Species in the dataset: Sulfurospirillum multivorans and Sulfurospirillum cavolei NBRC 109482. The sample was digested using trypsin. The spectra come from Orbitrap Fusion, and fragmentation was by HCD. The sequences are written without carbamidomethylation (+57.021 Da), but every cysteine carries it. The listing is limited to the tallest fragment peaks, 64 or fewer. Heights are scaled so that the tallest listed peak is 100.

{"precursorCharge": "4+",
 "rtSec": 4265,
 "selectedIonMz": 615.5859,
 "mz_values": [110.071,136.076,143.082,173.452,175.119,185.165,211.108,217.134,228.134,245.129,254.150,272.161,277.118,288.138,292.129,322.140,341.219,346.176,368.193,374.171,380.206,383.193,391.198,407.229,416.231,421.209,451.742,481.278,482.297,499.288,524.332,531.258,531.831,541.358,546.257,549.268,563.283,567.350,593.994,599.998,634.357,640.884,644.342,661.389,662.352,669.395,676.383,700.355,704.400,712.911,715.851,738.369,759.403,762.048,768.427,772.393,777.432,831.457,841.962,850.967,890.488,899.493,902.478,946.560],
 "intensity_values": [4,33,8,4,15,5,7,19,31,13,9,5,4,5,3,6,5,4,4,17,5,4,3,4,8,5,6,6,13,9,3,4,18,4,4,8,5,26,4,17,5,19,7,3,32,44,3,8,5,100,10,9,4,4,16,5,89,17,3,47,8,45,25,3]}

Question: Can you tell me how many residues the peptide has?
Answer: 22 residues long.

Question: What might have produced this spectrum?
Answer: VQISAYPFESGFAVTLAHPLRR
How sure: very strong, 99%
Lower-ranked matches: n/a

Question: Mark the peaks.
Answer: {"imm. H": 110.071, "imm. Y": 136.076, "y1": 175.119, "b2-NH3": 211.108, "int(PF-CO)": 217.134, "b2": 228.134, "int(PF)": 245.129, "int(ISA-H2O)": 254.150, "int(ISA)": 272.161, "int(FE)": 277.118, "int(SGF)": 292.129, "int(SAY)": 322.140, "b3": 341.219, "int(PFE)": 374.171, "b5-H2O": 481.278, "y8^2+": 482.297, "b5": 499.288, "y4-NH3": 524.332, "y9^2+": 531.831, "y4": 541.358, "y10^2+": 567.350, "y16^3+": 599.998, "a6": 634.357, "y11^2+": 640.884, "b6-H2O": 644.342, "y5-NH3": 661.389, "b6": 662.352, "y12^2+": 669.395, "y13-NH3^2+": 704.400, "y13^2+": 712.911, "b7": 759.403, "y14-H2O^2+": 768.427, "y14^2+": 777.432, "y15-H2O^2+": 841.962, "y15^2+": 850.967, "y16-H2O^2+": 890.488, "y16^2+": 899.493, "y8-NH3": 946.560}

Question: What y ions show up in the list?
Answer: y1, y4, y8, y9, y10, y11, y12, y13, y14, y15 and y16.

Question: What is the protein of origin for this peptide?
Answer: DNA-directed RNA polymerase subunit alpha (rpoA, A0AA86AP40, Sulfurospirillum multivorans), residues 24 to 45.

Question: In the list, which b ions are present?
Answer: b2, b3, b5, b6 and b7.